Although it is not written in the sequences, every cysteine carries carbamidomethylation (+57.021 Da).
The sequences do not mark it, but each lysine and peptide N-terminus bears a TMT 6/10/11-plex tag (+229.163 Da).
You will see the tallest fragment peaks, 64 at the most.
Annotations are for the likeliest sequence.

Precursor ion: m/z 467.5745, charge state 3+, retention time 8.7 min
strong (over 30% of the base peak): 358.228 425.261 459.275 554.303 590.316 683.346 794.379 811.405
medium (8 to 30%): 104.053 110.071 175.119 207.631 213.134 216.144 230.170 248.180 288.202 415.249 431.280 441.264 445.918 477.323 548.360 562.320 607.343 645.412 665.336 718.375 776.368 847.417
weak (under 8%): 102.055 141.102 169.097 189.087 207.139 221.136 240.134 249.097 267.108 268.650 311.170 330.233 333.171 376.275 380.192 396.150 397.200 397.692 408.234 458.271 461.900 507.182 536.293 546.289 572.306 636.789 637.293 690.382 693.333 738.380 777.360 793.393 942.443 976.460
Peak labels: 175.119 [y1 +R], 288.202 [y2 +L], 425.261 [y3 +H], 213.134 [y3 2+], 554.303 [y4 +E], 683.346 [y5 +E], 811.405 [y6 +Q], 942.443 [y7 +M], 358.228 [b1 +Q], 459.275 [b2 +T], 590.316 [b3 +M], 718.375 [b4 +Q], 847.417 [b5 +E], 976.460 [b6 +E], 408.234 [y3-NH3], 536.293 [y4-H2O], 268.650 [y4-H2O 2+], 665.336 [y5-H2O], 333.171 [y5-H2O 2+], 793.393 [y6-H2O], 794.379 [y6-NH3], 397.200 [y6-H2O 2+], 397.692 [y6-NH3 2+], 441.264 [b2-H2O], 572.306 [b3-H2O], 330.233 [a1], 431.280 [a2], 562.320 [a3], 690.382 [a4], 461.900 [precursor-NH3 3+], 249.097 [int. EH-H2O], 267.108 [int. EH], 380.192 [int. EHL], 396.150 [int. EEH], 102.055 [imm. E], 104.053 [imm. M], 110.071 [imm. H], 230.170 [whole tag]
Sequence: QTMQEEHLR - confident, 99%
Mods: only the fixed ones
Chemical formula: C55[13C]4H98N17[15N]O19S
Error: -4.6 ppm
Matched intensity: 78%
Bonds covered: 8 of 8
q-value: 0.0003
From protein: DNA mismatch repair protein msh2-like protein (CTHT_0016610, G0S2B1)
Protein positions: 364-372
Precursor neutral mass: 1399.702 Da
Order not fixed by the main ion series: none

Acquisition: Sample: Thermochaetoides thermophila. The sample: strain: CGMCC 3.17990; material: mycelium; medium: CCM medium; time: 3 days growth; temperature: 30, 50 and 55 °C mixed in one TMT set; fraction: 4. Digest: trypsin. Recorded with HCD fragmentation (instrument: Q Exactive Plus).